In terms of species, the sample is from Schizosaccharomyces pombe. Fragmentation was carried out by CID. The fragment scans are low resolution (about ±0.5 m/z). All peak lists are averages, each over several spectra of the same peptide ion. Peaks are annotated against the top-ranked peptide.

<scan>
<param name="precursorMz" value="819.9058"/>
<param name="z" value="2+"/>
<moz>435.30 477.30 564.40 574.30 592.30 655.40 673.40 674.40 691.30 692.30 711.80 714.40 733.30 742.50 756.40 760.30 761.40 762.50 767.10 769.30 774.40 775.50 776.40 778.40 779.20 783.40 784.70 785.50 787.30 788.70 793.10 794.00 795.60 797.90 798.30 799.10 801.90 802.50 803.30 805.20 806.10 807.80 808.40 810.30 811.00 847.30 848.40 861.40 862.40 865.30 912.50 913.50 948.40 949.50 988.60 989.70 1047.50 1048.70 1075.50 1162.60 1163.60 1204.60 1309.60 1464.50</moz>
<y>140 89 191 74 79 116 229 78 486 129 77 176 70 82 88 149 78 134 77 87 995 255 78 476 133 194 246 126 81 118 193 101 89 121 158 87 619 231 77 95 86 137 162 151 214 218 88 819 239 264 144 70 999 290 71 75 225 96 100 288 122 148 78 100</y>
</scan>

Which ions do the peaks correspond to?
- y3 +LM[Oxidation]R, 435.30
- y4 +E, 564.40
- y6 +PL, 774.40
- y7 +S, 861.40
- y8 +S, 948.40
- y9 +V, 1047.50
- y10 +D, 1162.60
- y11 +F, 1309.60
- y11(2+), 655.40
- y12(2+) +L, 711.80
- y13(2+) +T, 762.50
- b4, 477.30
- b5 +D, 592.30
- b6 +V, 691.30
- b7 +S, 778.40
- b8 +S, 865.30
- b10 +PL, 1075.50
- b11 +E, 1204.60
- y6-H2O, 756.40
- b5-H2O, 574.30
- b7-H2O, 760.30
- b8-H2O, 847.30
- precursor-H2O(2+), 811.00
- b6 isotope, 692.30
- b7-H2O isotope, 761.40
- y6 isotope, 775.50
- b8-H2O isotope, 848.40
- y7 isotope, 862.40
- y8 isotope, 949.50
- y9 isotope, 1048.70
- y10 isotope, 1163.60

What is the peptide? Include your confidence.
DTLFDVSSPLELM[Oxidation]R (very high)

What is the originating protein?
Uncharacterized protein C3G9.05 (SPAC3G9.05, O42869), residues 570 to 583.

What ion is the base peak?
The peak at m/z 948.40 comes from y8, that is, the last 8 residues (SSPLELMR), charge 1+.

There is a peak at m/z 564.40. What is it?
At m/z 564.40 the ion is y4, which denotes the last 4 residues (ELMR), charge 1+.

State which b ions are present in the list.
b4, b5, b6, b7, b8, b10 and b11.